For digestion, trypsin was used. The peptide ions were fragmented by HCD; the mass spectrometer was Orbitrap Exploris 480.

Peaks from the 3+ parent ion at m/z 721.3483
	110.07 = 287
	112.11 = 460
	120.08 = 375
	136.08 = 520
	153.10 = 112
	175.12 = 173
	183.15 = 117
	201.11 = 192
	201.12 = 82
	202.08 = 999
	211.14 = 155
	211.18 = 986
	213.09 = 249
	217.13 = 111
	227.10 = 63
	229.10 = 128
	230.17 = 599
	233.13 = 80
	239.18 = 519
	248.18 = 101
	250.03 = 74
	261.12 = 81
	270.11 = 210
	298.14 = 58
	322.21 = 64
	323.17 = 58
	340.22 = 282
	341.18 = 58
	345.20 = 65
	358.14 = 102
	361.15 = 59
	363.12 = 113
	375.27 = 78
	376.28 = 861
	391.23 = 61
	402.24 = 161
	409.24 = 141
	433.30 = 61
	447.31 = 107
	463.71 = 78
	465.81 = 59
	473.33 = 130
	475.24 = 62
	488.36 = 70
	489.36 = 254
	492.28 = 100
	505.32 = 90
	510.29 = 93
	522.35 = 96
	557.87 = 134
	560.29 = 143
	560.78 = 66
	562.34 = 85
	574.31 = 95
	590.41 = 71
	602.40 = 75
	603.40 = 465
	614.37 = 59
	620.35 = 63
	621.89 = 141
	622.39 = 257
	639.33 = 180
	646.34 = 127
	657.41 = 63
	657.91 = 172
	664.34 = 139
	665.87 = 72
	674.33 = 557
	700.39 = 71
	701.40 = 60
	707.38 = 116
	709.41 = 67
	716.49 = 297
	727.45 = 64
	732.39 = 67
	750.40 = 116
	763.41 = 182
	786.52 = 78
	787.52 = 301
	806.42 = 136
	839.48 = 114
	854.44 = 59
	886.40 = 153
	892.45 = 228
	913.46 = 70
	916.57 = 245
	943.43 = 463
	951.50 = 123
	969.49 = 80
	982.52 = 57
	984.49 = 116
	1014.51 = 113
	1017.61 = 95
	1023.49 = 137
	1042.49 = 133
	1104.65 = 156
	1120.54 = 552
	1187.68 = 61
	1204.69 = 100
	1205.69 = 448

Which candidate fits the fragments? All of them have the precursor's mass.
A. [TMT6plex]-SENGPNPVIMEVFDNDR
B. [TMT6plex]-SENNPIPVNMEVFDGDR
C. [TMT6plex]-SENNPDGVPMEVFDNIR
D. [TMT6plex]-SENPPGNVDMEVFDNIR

The answer is C. Ion matches (b and y): 2 for A, 3 for B, 13 for C and 7 for D.

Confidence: very strong
Identified fragments: [(175.12, "y1"), (402.24, "y3"), (664.34, "y5"), (763.41, "y6"), (892.45, "y7"), (1023.49, "y8"), (1120.54, "y9"), (560.78, "y9²⁺"), (560.29, "b3"), (674.33, "b4"), (886.40, "b6"), (943.43, "b7"), (1042.49, "b8"), (646.34, "a4"), (1014.51, "a8"), (120.08, "immonium F"), (230.17, "tag ion")]